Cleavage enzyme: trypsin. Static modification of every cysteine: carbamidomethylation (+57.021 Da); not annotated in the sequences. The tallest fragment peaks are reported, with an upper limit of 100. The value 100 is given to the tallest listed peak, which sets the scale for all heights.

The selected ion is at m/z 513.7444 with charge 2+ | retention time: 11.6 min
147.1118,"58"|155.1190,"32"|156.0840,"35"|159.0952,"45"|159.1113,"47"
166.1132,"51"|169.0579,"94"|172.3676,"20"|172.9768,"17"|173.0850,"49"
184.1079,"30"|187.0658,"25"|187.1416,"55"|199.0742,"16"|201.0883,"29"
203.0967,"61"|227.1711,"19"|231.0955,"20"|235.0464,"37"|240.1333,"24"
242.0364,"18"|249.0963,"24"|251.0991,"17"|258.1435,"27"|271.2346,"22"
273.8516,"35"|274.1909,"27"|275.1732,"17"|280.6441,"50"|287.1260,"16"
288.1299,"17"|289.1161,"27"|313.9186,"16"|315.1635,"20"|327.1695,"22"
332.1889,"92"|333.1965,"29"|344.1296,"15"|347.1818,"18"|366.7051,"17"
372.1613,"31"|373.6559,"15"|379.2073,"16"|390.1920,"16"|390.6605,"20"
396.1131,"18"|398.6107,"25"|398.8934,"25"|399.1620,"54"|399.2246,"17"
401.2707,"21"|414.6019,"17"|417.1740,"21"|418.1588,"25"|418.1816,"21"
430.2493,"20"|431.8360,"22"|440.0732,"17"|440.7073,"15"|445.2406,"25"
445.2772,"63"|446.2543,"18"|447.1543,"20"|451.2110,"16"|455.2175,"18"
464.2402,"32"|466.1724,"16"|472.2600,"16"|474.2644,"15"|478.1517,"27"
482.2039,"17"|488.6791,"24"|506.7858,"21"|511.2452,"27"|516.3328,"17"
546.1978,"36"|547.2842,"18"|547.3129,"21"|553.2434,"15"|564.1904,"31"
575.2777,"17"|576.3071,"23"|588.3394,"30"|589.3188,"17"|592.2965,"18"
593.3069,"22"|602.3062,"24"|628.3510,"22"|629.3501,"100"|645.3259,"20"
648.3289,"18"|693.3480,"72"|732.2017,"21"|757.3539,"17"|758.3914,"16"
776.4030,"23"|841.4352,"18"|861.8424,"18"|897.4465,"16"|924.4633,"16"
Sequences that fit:
1) EGFTM(+15.99)IGQK - 99%
Formula: C44H71N11O15S
Theoretical neutral mass: 1025.4852 Da
Precursor mass error: -10.6 ppm
Matched intensity: 19%
Cleavages seen: 6 of 8
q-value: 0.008
Order not shown by the fragments: G2-F3, T4-M5
Annotation: y1 147.1118, b2-H2O 169.0579, y2-NH3 258.1435, y2 275.1732, y3-NH3 315.1635, y3 332.1889, y6(2+) 347.1818, b4-H2O 417.1740, y8-NH3(2+) 440.7073, y4 445.2772, y5-NH3 575.2777, y6 693.3480, y8 897.4465